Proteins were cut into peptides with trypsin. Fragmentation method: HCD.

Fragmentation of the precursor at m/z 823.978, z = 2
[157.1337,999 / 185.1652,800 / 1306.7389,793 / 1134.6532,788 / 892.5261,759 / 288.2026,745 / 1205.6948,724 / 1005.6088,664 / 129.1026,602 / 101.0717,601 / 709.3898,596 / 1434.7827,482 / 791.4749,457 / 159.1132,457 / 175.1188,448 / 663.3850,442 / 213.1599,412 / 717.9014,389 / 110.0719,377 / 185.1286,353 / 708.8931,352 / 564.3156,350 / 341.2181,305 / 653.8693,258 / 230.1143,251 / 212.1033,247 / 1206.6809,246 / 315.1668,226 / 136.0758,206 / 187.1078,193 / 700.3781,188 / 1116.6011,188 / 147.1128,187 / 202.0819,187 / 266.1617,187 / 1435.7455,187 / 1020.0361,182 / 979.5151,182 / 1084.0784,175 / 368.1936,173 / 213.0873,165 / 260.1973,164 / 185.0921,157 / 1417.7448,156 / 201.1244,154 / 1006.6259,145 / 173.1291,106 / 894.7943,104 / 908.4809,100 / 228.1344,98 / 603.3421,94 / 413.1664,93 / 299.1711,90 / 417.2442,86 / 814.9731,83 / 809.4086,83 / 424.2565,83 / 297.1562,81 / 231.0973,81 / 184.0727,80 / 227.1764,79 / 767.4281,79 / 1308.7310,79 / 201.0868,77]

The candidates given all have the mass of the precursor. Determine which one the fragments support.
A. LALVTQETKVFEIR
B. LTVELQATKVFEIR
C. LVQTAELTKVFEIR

C, namely LVQTAELTKVFEIR. Count the b and y ions that match: 9 for A, 8 for B and 18 for C.

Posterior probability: 0.99
Peak labels: Q immonium = 101.0717, y1 = 175.1188, a2 = 185.1652, internal-AE = 201.0868, internal-QT-H2O = 212.1033, b2 = 213.1599, internal-VQ = 228.1344, internal-QT = 230.1143, y2 = 288.2026, b3 = 341.2181, y3 = 417.2442, b4-H2O = 424.2565, y4 = 564.3156, y10 2+ = 603.3421, y11 2+ = 653.8693, y5 = 663.3850, y12-H2O 2+ = 708.8931, y12-NH3 2+ = 709.3898, y12 2+ = 717.9014, y13 2+ = 767.4281, y6 = 791.4749, precursor-H2O 2+ = 814.9731, y7 = 892.5261, y8 = 1005.6088, y9 = 1134.6532, y10 = 1205.6948, y11 = 1306.7389, y12 = 1434.7827